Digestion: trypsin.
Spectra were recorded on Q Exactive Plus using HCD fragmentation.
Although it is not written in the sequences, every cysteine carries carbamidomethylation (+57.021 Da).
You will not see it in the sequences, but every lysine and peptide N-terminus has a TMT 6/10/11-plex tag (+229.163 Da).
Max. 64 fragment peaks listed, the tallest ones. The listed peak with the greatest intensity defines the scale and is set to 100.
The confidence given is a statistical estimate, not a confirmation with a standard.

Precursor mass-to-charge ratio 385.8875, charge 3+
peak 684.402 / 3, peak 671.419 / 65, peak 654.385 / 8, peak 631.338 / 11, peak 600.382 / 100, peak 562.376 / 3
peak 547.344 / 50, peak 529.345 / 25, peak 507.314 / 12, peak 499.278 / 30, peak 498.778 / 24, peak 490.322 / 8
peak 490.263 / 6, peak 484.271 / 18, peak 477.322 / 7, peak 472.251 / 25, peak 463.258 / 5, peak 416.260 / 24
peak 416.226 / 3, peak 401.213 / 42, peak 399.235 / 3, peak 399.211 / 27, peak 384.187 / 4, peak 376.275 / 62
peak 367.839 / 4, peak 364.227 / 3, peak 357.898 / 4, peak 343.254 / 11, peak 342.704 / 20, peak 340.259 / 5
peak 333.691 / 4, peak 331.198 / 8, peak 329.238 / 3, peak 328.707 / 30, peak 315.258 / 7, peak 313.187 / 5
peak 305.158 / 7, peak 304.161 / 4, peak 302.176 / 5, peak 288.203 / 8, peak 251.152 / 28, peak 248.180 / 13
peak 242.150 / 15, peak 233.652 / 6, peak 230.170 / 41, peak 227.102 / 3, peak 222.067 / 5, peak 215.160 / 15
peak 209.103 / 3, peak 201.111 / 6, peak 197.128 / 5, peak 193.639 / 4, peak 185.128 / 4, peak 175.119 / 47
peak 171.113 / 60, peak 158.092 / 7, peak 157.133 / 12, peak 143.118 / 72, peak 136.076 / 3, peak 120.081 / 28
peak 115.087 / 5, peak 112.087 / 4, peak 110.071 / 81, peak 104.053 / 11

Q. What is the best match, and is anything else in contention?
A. IFGHAPER
Confidence: 0.99

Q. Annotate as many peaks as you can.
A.
110.071 → H immonium
112.087 → R-NH3 immonium
120.081 → F immonium
158.092 → y1-NH3
175.119 → y1
201.111 → y3^2
230.170 → tag ion
304.161 → y2
305.158 → y5^2
315.258 → a1
342.704 → b4^2
343.254 → b1
384.187 → y3-NH3
401.213 → y3
472.251 → y4
490.322 → b2
547.344 → b3
684.402 → b4